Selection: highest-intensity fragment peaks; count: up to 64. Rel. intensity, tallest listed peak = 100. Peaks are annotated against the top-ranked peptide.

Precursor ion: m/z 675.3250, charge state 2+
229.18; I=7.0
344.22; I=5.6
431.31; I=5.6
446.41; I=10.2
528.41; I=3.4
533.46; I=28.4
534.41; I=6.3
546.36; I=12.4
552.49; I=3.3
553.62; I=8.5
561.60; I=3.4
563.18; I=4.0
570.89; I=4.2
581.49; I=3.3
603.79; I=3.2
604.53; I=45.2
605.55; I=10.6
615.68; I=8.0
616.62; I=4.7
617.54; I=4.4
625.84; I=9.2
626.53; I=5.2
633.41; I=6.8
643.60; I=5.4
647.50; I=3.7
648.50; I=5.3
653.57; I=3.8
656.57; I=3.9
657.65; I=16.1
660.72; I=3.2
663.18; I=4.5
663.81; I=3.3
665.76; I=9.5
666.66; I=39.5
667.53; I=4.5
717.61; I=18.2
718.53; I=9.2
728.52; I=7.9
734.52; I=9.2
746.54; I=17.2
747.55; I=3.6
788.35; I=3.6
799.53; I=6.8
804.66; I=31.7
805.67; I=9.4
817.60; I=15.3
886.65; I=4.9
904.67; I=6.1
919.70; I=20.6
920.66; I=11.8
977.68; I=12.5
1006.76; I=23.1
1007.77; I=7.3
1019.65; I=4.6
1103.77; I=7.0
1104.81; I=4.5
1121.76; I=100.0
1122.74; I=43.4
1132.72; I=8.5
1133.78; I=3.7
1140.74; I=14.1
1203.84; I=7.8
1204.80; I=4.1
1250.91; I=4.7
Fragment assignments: 446.41: y4, 533.46: y5 +S, 604.53: y6 +A, 717.61: y7 +L, 804.66: y8 +S, 919.70: y9 +D, 1006.76: y10 +S, 1121.76: y11 +D, 561.60: y11++, 1250.91: y12 +E, 625.84: y12++, 229.18: b2 +VE, 344.22: b3 +D, 431.31: b4 +S, 546.36: b5 +D, 633.41: b6 +S, 746.54: b7 +L, 817.60: b8 +A, 904.67: b9 +S, 1019.65: b10 +D, 1132.72: b11 +I, 1203.84: b12 +A, 1103.77: y11-H2O, 528.41: b5-H2O, 728.52: b7-H2O, 799.53: b8-H2O, 886.65: b9-H2O, 666.66: precursor-H2O++, 534.41: y5 iso1, 605.55: y6 iso1, 718.53: y7 iso1, 747.55: b7 iso1, 805.67: y8 iso1, 920.66: y9 iso1, 1007.77: y10 iso1, 1104.81: y11-H2O iso1, 1122.74: y11 iso1, 1133.78: b11 iso1, 1204.80: b12 iso1
Candidates, best first: {"VEDSDSLASDIAK": "99%"}
Modifications: none; Elemental formula: C55H92N14O25; Calculated monoisotopic mass: 1348.6358 Da; Error: -0.3 ppm; Share of listed intensity explained: 79%; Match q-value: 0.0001; Protein match: Uncharacterized protein (SELMODRAFT_442030, D8RQS3); Location: 52-64; Observed mass: 1348.635 Da

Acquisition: The material is from Selaginella moellendorffii. Recorded for this sample: run type: fraction series; material: green tissue; extract: native protein extract, size exclusion chromatography; fraction: SEC fraction 20. Digestion protease: trypsin. MS used: Orbitrap Fusion Lumos. Fragment tolerance: 0.5 m/z.